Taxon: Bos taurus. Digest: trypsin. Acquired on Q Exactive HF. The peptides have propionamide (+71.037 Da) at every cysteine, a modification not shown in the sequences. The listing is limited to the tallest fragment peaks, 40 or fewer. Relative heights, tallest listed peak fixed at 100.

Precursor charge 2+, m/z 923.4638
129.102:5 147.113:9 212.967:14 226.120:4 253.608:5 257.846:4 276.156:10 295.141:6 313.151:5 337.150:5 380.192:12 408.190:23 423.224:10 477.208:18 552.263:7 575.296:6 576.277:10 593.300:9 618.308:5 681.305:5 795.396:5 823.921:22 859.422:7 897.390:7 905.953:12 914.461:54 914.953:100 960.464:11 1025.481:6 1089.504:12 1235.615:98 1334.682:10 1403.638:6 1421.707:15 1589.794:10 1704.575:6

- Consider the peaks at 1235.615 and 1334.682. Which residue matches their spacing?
  A difference of 99.067 is observed; it matches valine (V), residue mass 99.068.

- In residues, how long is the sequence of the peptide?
  It contains 17 residues.

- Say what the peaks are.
    914.953 prec-17^2
  1235.615 y10
  914.461 prec-18^2
  408.190 b5-17
  823.921 y15^2
  1421.707 y12
  1334.682 y11
  276.156 y2
  1589.794 y14
  423.224 y3
  593.300 b7-18
  147.113 y1
  552.263 y4
  859.422 y16^2
  897.390 y7
  1025.481 y8
  795.396 y14^2
  681.305 y5
  618.308 y10^2
  337.150 b4-17
  313.151 GPAS internal
  129.102 y1-18
  226.120 AGP internal

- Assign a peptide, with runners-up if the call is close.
  QAGPASVPLKSEEEFEK, probability 0.99

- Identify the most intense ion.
  m/z 914.953 is labelled prec-17^2, which refers to the whole peptide after loss of ammonia.

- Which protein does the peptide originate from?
  Protein disulfide-isomerase A3 (PDIA3, P38657), residues 131 to 147.